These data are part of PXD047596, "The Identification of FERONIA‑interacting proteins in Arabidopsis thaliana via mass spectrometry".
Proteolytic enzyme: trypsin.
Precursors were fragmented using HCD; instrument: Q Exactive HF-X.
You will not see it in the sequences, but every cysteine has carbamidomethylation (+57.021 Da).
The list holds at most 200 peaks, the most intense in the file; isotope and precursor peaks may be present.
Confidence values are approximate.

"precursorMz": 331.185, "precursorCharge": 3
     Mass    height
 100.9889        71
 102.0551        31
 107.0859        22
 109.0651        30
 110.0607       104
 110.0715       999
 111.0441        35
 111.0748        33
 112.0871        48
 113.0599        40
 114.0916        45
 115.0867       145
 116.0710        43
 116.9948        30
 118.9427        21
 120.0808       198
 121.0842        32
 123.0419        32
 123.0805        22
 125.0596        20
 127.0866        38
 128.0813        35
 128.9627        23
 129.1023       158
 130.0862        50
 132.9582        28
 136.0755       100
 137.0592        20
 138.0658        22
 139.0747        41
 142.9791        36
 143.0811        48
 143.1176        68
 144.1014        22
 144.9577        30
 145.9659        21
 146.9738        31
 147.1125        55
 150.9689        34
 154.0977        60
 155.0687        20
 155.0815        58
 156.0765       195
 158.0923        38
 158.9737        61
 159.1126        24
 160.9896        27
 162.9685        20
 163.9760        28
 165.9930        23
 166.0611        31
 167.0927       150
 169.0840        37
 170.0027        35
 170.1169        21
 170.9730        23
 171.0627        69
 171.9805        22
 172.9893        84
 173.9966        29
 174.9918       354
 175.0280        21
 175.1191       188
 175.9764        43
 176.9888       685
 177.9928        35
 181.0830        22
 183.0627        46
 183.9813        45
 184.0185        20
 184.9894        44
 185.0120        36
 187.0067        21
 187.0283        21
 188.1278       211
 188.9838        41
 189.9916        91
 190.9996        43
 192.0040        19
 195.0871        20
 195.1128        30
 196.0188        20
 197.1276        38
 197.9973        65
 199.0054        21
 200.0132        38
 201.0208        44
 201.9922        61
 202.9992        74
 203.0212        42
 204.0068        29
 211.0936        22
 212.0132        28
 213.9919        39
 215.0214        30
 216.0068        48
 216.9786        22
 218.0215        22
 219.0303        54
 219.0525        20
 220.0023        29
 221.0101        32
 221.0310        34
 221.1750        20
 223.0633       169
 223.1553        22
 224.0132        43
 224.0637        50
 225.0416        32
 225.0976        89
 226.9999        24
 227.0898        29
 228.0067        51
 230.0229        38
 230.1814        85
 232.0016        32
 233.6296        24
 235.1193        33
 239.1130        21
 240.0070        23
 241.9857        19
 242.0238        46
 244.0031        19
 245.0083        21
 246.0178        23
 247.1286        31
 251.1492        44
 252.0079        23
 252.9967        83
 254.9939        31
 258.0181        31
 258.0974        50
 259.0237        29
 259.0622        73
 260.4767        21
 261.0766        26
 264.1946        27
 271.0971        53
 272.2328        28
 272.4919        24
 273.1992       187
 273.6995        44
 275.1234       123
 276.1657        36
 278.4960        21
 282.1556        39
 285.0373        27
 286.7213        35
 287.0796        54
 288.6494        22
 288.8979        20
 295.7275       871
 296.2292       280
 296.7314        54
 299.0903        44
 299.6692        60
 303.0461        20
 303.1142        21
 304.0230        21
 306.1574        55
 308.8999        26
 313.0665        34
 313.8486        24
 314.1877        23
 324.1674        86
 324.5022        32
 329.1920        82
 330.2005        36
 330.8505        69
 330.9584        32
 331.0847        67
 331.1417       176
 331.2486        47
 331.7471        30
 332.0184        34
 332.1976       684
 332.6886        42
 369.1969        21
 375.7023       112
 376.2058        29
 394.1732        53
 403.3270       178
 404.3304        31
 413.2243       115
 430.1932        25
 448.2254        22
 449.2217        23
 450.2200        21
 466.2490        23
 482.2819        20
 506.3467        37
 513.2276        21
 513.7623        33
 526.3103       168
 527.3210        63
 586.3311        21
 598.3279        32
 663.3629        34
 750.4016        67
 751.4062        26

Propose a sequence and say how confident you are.
AAVSHLHTR (prob. 0.99)

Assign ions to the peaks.
- imm(H), 110.0715
- imm(H)+i, 111.0748
- imm(R-NH3), 112.0871
- a2, 115.0867
- b2, 143.0811
- y1-NH3, 158.0923
- y1, 175.1191
- y2, 276.1657
- internal-VSH-H2O, 306.1574
- internal-VSH, 324.1674
- y6^2, 375.7023
- y6^2+i, 376.2058
- y3, 413.2243
- b5-H2O, 448.2254
- y4, 526.3103
- y5, 663.3629
- y6, 750.4016
- y6+i, 751.4062

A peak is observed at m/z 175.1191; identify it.
The ion observed at m/z 175.1191 is y1. It represents the last residue (R), charge 1+.